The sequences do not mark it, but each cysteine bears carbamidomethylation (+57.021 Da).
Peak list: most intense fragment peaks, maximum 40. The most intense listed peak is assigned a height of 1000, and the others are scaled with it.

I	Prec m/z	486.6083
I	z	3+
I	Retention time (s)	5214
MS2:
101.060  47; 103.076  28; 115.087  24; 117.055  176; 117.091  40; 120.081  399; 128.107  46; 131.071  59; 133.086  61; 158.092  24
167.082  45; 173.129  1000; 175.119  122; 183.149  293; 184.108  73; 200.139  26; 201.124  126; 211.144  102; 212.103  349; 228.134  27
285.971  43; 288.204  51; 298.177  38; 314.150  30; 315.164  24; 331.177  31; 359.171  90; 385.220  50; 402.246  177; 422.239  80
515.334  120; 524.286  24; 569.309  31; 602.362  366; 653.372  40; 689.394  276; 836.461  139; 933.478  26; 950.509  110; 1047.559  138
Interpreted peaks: 175.119 y(1) +R | 288.204 y(2) +L | 402.246 y(3) +N | 515.334 y(4) +L | 602.362 y(5) +S | 689.394 y(6) +S | 836.461 y(7) +F | 950.509 y(8) +N | 1047.559 y(9) +P | 524.286 y(9)²⁺ | 201.124 b(2) +SL | 298.177 b(3) +P | 158.092 y(1)-NH3 | 385.220 y(3)-NH3 | 933.478 y(8)-NH3 | 173.129 a(2) | 183.149 int LP-CO | 184.108 int PN-CO | 200.139 int LN-CO | 211.144 int LP | 212.103 int PN | 228.134 int LN | 315.164 int SLN | 359.171 int PNF | 422.239 int PLPN | 569.309 int PLPNF | 120.081 immonium F
Best candidate: SLPLPNFSSLNLR, probability 0.99
Modified residues: none
Formula: C66H108N18O19
Monoisotopic mass: 1456.8038 Da
Error: -0.5 ppm
Share of listed intensity explained: 86%
Protein's organism: Homo sapiens
Measured neutral mass: 1456.803 Da
Order not fixed by the main ion series: S1-L2

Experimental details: Sample from Homo sapiens. Experimental condition: material: primary macrophages; treatment: influenza A virus infection (H3N2 Udorn); time: 6 h; extract: phosphopeptide enrichment (iron affinity); method: Q Exactive positive DDA top10 HCD, 110 min gradient. Spectra were acquired by HCD fragmentation.